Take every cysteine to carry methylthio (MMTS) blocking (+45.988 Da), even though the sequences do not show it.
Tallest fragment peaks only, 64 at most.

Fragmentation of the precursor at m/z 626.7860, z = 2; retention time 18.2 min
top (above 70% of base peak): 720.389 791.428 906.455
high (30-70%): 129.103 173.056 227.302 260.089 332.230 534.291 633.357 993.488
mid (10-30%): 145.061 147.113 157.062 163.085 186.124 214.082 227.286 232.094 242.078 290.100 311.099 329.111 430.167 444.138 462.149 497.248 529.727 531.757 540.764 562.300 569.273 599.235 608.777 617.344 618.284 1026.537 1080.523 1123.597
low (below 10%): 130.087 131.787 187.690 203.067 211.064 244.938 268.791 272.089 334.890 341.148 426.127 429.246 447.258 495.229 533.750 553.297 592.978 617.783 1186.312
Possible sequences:
1. DGSSDASVSDGKK (almost certain, 99%)
Modified residues: none
Theoretical neutral mass: 1251.5579 Da
Precursor mass error: -0.4 ppm
Intensity explained: 72%
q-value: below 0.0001
Measured neutral mass: 1251.557 Da
Fragment ions:
720.39,y7
791.43,y8
906.46,y9
993.49,y10
534.29,y5
173.06,b2
633.36,y6
332.23,y3
260.09,b3
129.10,y1-H2O
242.08,b3-H2O
145.06,a2
329.11,b4-H2O
540.76,y11²⁺
147.11,y1
497.25,y10²⁺
444.14,b5-H2O
232.09,a3
569.27,y12²⁺
290.10,internal SSD
531.76,y11-H2O²⁺
186.12,internal GK
462.15,b5
618.28,parent-H2O²⁺+i
1080.52,y11
447.26,y4
617.78,parent-H2O²⁺
272.09,internal SSD-H2O
203.07,internal SD
429.25,y4-H2O
130.09,y1-NH3

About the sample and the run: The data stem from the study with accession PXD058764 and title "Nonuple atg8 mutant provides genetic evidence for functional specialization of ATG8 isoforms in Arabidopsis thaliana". Derived from Arabidopsis thaliana. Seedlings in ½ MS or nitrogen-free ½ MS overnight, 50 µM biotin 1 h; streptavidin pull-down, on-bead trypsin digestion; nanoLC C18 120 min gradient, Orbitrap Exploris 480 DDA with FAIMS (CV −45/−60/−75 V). Sample details: strain: Col-0; material: seedlings, 7-day-old; extract: streptavidin pull-down of biotinylated proteins, on-bead trypsin digest. Proteolysis: trypsin. Spectra from Orbitrap Exploris 480, fragmentation method HCD.